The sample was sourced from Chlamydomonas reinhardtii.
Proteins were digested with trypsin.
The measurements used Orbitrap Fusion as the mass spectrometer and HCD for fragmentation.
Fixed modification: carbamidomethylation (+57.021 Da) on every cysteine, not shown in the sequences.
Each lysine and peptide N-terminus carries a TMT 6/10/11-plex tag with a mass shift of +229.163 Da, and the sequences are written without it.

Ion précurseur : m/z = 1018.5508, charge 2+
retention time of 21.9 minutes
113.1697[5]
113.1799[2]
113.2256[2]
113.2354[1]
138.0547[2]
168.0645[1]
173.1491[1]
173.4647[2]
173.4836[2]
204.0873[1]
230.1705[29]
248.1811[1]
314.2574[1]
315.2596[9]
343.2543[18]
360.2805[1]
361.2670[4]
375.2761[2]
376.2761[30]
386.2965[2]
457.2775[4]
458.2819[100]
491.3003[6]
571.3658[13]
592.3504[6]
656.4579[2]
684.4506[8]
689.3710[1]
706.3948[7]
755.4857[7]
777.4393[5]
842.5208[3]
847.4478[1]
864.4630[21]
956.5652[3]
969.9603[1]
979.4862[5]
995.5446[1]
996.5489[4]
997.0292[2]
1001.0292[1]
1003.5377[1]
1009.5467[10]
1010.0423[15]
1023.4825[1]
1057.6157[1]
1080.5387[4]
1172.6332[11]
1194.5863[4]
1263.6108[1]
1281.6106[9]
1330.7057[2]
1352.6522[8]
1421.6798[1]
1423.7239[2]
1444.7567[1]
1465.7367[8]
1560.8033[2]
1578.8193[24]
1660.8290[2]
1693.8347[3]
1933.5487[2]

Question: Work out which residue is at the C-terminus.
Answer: Lysine (K)

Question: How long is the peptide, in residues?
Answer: Peptide length = 15 residues.

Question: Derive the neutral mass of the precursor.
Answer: 2035.087 Da, which is the difference m/z − 1.00728 multiplied by 2.

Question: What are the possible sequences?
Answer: IN[Deamidated]ILASNTDSANTDK (0.99)

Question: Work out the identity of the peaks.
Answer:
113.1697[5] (none)
113.1799[2] (none)
113.2256[2] (none)
113.2354[1] (none)
138.0547[2] (none)
168.0645[1] (none)
173.1491[1] (none)
173.4647[2] (none)
173.4836[2] (none)
204.0873[1] (none)
230.1705[29] (whole tag)
248.1811[1] (none)
314.2574[1] (none)
315.2596[9] (a1)
343.2543[18] (b1)
360.2805[1] (none)
361.2670[4] (none)
375.2761[2] (none)
376.2761[30] (y1)
386.2965[2] (none)
457.2775[4] (none)
458.2819[100] (b2)
491.3003[6] (y2)
571.3658[13] (b3)
592.3504[6] (y3)
656.4579[2] (a4)
684.4506[8] (b4)
689.3710[1] (y4-NH3)
706.3948[7] (y4)
755.4857[7] (b5)
777.4393[5] (none)
842.5208[3] (b6)
847.4478[1] (none)
864.4630[21] (y6)
956.5652[3] (b7)
969.9603[1] (none)
979.4862[5] (y7)
995.5446[1] (none)
996.5489[4] (none)
997.0292[2] (none)
1001.0292[1] (none)
1003.5377[1] (none)
1009.5467[10] (prec-H2O++)
1010.0423[15] (prec-NH3++)
1023.4825[1] (none)
1057.6157[1] (b8)
1080.5387[4] (y8)
1172.6332[11] (b9)
1194.5863[4] (y9)
1263.6108[1] (y10-H2O)
1281.6106[9] (y10)
1330.7057[2] (b11)
1352.6522[8] (y11)
1421.6798[1] (none)
1423.7239[2] (none)
1444.7567[1] (b12)
1465.7367[8] (y12)
1560.8033[2] (y13-H2O)
1578.8193[24] (y13)
1660.8290[2] (b14)
1693.8347[3] (y14)
1933.5487[2] (none)

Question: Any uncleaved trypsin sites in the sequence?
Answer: No, none.

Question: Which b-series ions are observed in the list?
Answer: b1, b2, b3, b4, b5, b6, b7, b8, b9, b11, b12 and b14.

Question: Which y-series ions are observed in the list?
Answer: y1, y2, y3, y4, y6, y7, y8, y9, y10, y11, y12, y13 and y14.

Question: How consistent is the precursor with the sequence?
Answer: A theoretical m/z of 1018.5492 puts the error at +1.5 ppm.